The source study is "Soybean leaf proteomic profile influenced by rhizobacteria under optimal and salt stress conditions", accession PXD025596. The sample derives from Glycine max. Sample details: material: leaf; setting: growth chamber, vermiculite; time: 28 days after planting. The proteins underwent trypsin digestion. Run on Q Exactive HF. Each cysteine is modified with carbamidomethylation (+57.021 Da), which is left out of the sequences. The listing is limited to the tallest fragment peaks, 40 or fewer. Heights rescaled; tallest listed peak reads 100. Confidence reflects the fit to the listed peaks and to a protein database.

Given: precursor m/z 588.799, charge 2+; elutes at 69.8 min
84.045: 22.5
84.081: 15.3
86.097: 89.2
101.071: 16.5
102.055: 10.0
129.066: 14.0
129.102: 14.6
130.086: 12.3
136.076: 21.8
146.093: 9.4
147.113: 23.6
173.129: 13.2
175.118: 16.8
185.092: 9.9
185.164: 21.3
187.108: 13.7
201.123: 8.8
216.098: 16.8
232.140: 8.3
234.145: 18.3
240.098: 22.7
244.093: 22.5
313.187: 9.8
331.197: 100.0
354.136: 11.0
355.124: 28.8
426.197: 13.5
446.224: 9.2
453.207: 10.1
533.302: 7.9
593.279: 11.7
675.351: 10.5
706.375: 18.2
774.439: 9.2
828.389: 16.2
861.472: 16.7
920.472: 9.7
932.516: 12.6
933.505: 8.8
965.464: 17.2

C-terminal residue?
Residue: lysine (K).

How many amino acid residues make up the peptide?
10 residues in total.

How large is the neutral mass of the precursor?
By the relation M = (m/z − 1.00728) × 2, M is 1175.583 Da.

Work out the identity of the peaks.
  147.113 y1
  234.145 y2
  331.197 y3
  446.224 y4
  706.375 y6
  920.472 y8
  129.102 y1-H2O
  130.086 y1-NH3
  313.187 y3-H2O
  240.098 b2-NH3
  355.124 b3-NH3
  453.207 b4-H2O
  828.389 b7-H2O
  101.071 a1
  185.092 int(PS)
  216.098 int(QD-CO)
  244.093 int(QD)
  84.045 immonium Q-NH3
  84.081 immonium K-NH3
  86.097 immonium L/I

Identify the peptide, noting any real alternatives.
QQDVIFDPSK
Confidence: high

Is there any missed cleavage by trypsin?
There are none.

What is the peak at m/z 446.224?
m/z 446.224 is due to y4, that is, the last 4 residues (DPSK), charge 1+.

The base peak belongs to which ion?
m/z 331.197 is assigned as y3, that is, the last 3 residues (PSK), charge 1+.

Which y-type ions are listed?
y1, y2, y3, y4, y6 and y8.